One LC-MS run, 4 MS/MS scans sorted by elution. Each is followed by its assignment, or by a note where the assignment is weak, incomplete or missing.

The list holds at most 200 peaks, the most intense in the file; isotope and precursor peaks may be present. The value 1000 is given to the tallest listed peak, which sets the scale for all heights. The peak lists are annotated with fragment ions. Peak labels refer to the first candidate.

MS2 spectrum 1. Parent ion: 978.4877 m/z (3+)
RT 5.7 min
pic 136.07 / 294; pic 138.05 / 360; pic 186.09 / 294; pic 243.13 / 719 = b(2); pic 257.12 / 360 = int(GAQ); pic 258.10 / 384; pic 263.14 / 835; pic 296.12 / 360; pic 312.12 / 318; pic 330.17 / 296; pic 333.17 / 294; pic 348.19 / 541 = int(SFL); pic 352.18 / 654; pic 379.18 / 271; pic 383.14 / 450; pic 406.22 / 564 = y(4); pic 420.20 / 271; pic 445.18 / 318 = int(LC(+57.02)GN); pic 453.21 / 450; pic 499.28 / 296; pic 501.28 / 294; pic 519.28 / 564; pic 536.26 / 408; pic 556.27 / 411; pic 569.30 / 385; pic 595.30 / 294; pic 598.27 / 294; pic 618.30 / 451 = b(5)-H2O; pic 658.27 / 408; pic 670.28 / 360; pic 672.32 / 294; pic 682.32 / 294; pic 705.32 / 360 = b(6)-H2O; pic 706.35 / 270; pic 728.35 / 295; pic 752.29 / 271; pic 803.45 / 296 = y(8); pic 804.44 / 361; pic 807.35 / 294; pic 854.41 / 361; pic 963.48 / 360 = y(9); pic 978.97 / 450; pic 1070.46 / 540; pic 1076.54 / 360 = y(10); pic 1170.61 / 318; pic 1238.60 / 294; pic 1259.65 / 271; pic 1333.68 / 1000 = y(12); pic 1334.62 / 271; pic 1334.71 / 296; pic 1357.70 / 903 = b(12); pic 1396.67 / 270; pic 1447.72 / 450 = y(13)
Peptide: IEYETSFLFVGAQNPC(+57.02)LC(+57.02)GNLLSATK at M+1 (very likely, 85%) or something else (long shot, 15%)

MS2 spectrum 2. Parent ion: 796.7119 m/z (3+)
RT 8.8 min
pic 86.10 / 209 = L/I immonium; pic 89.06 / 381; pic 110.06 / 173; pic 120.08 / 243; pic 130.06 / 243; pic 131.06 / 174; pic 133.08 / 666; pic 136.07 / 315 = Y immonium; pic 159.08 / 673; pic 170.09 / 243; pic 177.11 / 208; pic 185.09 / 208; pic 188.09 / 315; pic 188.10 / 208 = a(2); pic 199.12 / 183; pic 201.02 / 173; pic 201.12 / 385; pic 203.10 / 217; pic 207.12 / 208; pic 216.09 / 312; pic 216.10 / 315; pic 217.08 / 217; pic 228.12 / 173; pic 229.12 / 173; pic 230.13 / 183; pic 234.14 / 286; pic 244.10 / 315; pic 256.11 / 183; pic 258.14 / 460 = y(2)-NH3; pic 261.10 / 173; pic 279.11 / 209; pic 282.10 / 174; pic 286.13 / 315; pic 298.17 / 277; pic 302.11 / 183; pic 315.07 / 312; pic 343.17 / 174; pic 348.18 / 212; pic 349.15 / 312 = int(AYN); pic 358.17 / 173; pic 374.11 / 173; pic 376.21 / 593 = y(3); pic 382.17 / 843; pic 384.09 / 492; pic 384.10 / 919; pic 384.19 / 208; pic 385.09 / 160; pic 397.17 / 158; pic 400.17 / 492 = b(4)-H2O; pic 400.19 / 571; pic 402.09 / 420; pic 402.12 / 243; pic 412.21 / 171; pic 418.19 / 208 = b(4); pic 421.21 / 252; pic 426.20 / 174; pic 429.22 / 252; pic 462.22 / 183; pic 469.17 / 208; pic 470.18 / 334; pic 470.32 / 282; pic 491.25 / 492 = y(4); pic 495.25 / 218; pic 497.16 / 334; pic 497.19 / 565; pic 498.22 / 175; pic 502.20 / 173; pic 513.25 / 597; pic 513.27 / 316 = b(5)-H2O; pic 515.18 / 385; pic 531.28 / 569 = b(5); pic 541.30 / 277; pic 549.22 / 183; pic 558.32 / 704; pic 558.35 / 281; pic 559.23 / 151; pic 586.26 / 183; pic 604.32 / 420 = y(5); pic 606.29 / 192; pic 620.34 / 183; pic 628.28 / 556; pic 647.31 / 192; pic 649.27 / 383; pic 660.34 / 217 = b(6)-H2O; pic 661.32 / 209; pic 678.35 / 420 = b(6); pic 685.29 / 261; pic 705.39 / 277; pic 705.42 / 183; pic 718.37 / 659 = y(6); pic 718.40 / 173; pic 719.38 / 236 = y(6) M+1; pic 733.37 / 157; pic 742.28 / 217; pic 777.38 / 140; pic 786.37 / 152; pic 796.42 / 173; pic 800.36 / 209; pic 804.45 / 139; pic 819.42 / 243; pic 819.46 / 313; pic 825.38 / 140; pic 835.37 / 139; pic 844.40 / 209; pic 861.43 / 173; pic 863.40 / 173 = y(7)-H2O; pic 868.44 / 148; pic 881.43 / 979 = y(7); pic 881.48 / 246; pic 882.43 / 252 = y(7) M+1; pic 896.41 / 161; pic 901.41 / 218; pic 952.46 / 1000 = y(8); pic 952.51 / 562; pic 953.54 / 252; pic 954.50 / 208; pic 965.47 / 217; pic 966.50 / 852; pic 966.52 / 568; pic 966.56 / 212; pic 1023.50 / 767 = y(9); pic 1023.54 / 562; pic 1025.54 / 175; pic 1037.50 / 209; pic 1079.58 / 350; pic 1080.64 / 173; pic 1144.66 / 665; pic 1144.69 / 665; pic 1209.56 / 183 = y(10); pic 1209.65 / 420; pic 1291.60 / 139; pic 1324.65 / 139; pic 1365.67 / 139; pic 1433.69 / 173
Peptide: (+57.02)-SATTLFGSGWNWAAYNLDTQK (likely, 70%) or something else (long shot, 30%)

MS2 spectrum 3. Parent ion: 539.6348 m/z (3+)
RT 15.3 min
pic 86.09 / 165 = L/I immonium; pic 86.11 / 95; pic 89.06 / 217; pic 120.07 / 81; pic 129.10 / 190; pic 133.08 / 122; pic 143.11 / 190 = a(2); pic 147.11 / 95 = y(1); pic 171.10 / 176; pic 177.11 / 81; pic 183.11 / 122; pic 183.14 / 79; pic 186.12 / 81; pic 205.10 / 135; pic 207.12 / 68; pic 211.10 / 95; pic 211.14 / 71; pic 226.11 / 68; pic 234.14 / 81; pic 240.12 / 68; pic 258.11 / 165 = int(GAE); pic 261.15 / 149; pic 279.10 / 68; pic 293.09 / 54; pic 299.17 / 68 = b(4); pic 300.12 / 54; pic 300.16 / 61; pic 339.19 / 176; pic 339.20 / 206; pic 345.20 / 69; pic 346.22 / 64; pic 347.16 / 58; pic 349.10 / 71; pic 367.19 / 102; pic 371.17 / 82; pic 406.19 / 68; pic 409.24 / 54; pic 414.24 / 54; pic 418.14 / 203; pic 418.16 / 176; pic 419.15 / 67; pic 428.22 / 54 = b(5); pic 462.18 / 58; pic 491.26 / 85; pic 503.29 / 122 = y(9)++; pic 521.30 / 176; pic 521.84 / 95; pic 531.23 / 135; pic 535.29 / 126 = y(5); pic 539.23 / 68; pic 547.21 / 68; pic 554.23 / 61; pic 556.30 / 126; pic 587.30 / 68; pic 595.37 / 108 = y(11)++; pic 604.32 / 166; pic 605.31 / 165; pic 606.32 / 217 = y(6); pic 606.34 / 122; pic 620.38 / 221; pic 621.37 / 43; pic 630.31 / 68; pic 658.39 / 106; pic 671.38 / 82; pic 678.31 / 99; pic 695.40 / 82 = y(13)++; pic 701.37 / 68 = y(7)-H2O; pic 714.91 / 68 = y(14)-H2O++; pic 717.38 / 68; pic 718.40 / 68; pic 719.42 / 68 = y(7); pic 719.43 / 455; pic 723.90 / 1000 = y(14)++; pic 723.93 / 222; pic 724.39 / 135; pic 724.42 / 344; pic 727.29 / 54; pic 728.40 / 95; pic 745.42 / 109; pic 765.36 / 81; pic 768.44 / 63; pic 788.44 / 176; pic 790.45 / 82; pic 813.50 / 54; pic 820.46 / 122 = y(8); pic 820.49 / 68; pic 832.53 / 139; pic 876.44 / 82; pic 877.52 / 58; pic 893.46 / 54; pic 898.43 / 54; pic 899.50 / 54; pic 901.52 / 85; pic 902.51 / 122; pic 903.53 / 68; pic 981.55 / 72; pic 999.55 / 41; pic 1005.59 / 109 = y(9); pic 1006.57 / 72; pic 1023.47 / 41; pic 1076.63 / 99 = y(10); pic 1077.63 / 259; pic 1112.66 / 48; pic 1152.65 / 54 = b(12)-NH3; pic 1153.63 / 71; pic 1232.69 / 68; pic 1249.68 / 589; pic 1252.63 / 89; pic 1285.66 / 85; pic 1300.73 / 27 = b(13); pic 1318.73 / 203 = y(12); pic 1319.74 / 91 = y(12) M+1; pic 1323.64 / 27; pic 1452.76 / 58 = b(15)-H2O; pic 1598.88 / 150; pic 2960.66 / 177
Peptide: GIGAEIAK(+57.02)TLASMGLK (very likely, 90%)

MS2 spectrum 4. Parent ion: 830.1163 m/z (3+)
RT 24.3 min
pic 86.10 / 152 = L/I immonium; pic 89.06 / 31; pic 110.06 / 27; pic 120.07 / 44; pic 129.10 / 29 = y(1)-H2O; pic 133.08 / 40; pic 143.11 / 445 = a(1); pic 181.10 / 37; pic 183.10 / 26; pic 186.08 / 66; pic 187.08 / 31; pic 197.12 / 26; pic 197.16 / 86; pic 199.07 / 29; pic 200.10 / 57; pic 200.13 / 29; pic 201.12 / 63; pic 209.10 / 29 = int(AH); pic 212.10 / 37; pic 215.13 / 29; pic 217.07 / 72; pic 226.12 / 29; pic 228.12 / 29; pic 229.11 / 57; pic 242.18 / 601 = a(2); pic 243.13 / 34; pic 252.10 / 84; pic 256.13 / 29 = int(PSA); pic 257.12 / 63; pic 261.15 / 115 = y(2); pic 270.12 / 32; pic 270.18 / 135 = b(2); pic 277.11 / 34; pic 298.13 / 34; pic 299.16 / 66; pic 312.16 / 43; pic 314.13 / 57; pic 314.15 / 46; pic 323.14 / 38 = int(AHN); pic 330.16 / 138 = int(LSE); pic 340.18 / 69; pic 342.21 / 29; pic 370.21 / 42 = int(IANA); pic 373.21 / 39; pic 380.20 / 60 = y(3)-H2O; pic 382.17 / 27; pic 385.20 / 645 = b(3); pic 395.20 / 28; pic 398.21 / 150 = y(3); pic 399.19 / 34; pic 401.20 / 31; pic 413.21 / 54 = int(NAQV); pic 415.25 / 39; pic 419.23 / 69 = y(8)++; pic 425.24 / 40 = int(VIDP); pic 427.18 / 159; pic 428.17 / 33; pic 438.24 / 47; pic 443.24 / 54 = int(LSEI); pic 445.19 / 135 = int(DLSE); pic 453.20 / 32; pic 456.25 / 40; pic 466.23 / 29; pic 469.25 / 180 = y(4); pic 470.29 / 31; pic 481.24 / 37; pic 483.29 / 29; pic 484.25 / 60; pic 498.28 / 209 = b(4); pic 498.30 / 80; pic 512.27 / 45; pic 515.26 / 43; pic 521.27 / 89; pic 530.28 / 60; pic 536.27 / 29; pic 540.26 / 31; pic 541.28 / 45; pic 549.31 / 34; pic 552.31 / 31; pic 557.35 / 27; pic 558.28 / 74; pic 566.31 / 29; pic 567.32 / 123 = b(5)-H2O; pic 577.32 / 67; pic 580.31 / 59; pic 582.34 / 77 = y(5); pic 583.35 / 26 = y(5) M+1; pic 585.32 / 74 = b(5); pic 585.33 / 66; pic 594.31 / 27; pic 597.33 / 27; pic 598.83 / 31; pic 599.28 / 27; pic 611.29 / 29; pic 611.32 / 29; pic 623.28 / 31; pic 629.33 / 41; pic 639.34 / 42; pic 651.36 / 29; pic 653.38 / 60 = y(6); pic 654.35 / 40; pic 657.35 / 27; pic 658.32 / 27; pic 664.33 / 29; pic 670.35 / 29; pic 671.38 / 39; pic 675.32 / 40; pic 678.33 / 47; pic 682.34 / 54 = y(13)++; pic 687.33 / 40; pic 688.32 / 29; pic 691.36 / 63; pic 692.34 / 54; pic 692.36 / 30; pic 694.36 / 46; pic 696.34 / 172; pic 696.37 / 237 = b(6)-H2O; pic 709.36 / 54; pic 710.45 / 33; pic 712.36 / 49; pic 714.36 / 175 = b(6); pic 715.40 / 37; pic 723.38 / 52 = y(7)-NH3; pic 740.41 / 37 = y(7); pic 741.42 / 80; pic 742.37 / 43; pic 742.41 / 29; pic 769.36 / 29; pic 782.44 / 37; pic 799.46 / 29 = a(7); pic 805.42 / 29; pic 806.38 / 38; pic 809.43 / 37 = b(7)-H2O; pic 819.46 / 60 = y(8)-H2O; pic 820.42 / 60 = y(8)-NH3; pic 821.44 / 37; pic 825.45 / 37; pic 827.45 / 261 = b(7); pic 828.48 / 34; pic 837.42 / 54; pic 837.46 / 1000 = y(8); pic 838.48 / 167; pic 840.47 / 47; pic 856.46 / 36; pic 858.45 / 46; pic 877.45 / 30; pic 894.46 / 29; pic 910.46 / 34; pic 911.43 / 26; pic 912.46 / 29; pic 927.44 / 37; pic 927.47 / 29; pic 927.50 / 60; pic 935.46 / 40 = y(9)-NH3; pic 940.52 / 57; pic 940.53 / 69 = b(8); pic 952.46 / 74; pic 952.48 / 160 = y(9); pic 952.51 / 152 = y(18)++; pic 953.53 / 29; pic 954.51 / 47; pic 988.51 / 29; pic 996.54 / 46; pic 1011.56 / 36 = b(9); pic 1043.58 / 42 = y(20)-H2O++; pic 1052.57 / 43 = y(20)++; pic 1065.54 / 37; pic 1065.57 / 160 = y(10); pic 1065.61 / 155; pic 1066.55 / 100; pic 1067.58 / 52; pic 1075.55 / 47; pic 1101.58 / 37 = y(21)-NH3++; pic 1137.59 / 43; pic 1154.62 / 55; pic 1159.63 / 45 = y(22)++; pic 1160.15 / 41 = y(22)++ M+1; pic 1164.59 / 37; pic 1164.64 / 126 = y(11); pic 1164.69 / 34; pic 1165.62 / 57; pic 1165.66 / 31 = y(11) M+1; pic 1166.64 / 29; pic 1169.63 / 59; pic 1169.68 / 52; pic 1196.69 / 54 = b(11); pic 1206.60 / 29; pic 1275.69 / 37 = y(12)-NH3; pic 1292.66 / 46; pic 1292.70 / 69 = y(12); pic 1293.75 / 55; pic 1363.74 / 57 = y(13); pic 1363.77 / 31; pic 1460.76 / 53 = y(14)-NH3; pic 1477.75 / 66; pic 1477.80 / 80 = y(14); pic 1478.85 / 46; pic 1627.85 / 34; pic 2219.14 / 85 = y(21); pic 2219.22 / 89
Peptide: (+57.02)-IVDLSEIIANAQVIDPSALAHNK (very likely, 90%)

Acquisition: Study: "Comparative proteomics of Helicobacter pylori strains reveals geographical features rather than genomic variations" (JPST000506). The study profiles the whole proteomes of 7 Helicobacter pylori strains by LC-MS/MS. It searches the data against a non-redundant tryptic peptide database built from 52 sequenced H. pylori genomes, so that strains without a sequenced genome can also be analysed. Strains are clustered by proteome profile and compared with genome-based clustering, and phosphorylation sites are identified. Recorded for this sample: organism: Helicobacter pylori. For digestion, trypsin was used.